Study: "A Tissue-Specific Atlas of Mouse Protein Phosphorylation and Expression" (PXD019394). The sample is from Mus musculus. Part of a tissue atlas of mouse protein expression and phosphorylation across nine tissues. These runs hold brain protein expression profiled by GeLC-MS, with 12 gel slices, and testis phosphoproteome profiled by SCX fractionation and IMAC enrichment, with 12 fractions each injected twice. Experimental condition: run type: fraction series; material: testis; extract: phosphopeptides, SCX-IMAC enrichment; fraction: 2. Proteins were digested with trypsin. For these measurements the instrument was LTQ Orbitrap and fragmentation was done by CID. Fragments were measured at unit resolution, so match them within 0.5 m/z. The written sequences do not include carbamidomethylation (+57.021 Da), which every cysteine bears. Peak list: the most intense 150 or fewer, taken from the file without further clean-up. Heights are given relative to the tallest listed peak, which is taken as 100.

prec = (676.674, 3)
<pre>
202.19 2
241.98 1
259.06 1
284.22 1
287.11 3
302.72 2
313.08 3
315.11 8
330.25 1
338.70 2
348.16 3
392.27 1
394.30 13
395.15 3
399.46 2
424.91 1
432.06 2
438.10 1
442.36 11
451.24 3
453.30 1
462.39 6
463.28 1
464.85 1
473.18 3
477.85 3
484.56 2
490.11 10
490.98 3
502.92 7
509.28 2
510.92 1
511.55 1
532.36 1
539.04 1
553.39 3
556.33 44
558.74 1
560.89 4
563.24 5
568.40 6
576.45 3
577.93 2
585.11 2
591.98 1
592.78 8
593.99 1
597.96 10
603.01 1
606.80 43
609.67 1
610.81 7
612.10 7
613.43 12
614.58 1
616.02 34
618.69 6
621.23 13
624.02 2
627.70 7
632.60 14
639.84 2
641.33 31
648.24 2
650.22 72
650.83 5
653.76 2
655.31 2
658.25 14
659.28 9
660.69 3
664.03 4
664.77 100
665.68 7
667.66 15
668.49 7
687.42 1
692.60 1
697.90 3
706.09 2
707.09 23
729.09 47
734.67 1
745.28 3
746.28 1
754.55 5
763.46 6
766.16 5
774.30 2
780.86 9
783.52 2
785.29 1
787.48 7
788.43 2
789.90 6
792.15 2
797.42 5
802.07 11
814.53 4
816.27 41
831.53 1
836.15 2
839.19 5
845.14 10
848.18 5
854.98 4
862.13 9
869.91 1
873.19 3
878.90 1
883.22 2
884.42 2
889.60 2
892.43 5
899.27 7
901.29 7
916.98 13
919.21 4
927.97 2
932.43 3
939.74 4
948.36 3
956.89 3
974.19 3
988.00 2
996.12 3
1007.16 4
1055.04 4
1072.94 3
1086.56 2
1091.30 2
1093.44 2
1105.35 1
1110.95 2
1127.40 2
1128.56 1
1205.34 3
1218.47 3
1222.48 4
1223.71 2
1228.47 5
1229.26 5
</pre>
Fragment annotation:
* 315.11 = y3
* 394.30 = y7++
* 502.92 = b4
* 556.33 = y10++
* 597.96 = b5-H2O or y11-H2O++
* 606.80 = y11++
* 616.02 = b5
* 621.23 = b11++
* 641.33 = y12-H2O++
* 650.22 = y12++
* 707.09 = y13++
* 729.09 = b6
* 816.27 = b7
* 901.29 = y8
* 916.98 = b8
Likeliest peptide: [Acetyl]-MEEALLSTPINPNNFPAK
Estimated probability: 0.99
Runners-up: none found
Elemental formula: C90H142N22O29S
Calculated mass: 2027.0034 Da
Source protein: Heat shock factor protein 5 (Hsf5, Q5ND04)
Location: 1-18
Precursor neutral mass: 2027.000 Da
Residues the ladder does not order: M1-A4, P9-I10, P12-F15, P16-K18